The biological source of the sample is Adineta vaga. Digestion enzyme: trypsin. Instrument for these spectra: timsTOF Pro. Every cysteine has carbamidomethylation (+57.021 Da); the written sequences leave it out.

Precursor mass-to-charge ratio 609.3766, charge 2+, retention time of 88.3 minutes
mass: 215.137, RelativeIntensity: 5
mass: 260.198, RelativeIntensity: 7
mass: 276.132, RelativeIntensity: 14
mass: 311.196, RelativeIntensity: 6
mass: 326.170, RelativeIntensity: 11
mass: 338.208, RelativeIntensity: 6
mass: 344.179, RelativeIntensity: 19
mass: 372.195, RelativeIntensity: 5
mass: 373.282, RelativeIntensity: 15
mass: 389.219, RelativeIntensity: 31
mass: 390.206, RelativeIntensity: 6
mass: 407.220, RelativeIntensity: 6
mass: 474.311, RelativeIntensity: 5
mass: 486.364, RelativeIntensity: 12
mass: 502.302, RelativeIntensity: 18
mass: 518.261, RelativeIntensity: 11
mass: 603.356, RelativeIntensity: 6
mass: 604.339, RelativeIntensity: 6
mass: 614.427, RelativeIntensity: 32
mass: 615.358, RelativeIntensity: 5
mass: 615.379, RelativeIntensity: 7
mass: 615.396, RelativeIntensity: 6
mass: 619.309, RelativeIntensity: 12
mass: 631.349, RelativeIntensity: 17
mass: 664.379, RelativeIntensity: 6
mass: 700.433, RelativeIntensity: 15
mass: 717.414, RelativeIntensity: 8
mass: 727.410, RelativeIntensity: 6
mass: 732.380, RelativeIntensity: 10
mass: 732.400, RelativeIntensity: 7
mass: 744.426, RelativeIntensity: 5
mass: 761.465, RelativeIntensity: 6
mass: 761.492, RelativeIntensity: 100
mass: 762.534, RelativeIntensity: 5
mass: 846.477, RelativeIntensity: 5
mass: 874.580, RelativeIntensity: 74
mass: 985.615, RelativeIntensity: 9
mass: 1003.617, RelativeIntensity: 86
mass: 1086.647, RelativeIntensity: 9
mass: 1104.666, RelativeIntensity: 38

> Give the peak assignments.
| m/z | ion |
|---|---|
| 260.198 | y2 +LK |
| 373.282 | y3 +L |
| 486.364 | y4 +I |
| 614.427 | y5 +Q |
| 761.492 | y6 +F |
| 874.580 | y7 +L |
| 1003.617 | y8 +E |
| 1104.666 | y9 +T |
| 215.137 | b2 +LT |
| 344.179 | b3 +E |
| 604.339 | b5 +LF |
| 732.400 | b6 +Q |
| 985.615 | y8-H2O |
| 1086.647 | y9-H2O |
| 326.170 | b3-H2O |
| 276.132 | internal FQ |
| 389.219 | internal LFQ |
| 502.302 | internal LFQI |
| 518.261 | internal ELFQ |

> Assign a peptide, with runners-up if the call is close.
LTELFQILLK
ID confidence: 99%

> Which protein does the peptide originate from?
ZZ-type domain-containing protein (OKA104_LOCUS14484, A0A815J5W9, Adineta steineri), residues 164 to 173 (shared; other genes: 5).